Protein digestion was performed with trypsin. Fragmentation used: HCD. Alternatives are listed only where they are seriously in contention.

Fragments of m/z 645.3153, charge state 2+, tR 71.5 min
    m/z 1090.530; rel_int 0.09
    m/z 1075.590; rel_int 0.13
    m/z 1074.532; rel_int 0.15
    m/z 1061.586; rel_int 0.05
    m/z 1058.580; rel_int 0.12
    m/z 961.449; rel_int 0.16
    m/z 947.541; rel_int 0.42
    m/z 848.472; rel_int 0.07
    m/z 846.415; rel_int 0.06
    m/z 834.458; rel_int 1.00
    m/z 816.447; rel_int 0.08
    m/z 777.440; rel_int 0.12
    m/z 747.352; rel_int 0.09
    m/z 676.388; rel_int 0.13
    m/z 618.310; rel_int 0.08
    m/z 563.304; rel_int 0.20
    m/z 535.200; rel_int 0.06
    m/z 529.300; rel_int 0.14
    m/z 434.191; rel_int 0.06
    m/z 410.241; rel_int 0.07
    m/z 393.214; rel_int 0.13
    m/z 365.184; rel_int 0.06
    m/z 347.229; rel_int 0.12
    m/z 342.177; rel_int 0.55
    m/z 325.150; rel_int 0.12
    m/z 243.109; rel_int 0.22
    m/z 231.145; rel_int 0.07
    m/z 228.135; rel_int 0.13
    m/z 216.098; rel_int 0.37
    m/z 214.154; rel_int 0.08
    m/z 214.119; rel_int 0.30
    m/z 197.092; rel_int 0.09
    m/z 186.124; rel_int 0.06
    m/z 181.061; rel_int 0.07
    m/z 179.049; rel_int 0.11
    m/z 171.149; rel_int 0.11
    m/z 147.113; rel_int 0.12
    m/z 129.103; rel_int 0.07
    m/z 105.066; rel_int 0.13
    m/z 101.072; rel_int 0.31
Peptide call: SQIDVEALDDGK (confidence 0.99)
Modified residues: none | Formula: C53H88N14O23 | Precursor mass error: +1.1 ppm | Share of listed intensity explained: 24% | Bonds covered: 7 of 11 | Residues whose order the peaks leave open: S1-Q2, A7-L8, D9-G11
Ions assigned: 147.113 (y1), 434.191 (y4), 618.310 (y6), 747.352 (y7), 846.415 (y8), 961.449 (y9), 1074.532 (y10), 216.098 (b2), 129.103 (y1-H2O), 186.124 (y2-H2O), 101.072 (immonium Q)